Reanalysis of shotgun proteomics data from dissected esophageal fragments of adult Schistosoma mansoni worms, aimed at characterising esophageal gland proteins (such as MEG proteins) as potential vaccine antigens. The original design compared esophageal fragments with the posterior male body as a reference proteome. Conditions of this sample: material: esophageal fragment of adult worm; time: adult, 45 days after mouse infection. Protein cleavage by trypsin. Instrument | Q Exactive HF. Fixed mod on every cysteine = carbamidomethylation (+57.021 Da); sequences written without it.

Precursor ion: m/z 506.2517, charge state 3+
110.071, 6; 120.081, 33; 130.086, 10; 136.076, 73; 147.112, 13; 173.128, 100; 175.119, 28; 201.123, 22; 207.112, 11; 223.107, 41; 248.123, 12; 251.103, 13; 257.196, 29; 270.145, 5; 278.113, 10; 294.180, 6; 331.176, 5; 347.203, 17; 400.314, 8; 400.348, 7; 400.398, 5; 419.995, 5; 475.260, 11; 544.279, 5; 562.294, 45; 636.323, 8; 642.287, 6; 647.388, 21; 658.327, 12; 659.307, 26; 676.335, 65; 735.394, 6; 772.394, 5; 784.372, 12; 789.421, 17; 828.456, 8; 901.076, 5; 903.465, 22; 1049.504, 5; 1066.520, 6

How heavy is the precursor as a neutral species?
Neutral mass = 3 × (m/z − 1.00728) = 1515.733 Da.

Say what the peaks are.
175.119 [y1 +R] | 347.203 [y3 +TA] | 475.260 [y4 +Q] | 562.294 [y5 +S] | 676.335 [y6 +N] | 789.421 [y7 +L] | 903.465 [y8 +N] | 1066.520 [y9 +Y] | 201.123 [b2 +SL] | 544.279 [y5-H2O] | 658.327 [y6-H2O] | 659.307 [y6-NH3] | 772.394 [y7-NH3] | 1049.504 [y9-NH3] | 270.145 [b3-H2O] | 173.128 [a2] | 223.107 [int. SY-CO] | 251.103 [int. SY] | 278.113 [int. YN] | 136.076 [immonium Y]

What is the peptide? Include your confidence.
SLSYYNLNSQTAR (0.99)

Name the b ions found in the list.
b2.

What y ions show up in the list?
y1, y3, y4, y5, y6, y7, y8 and y9.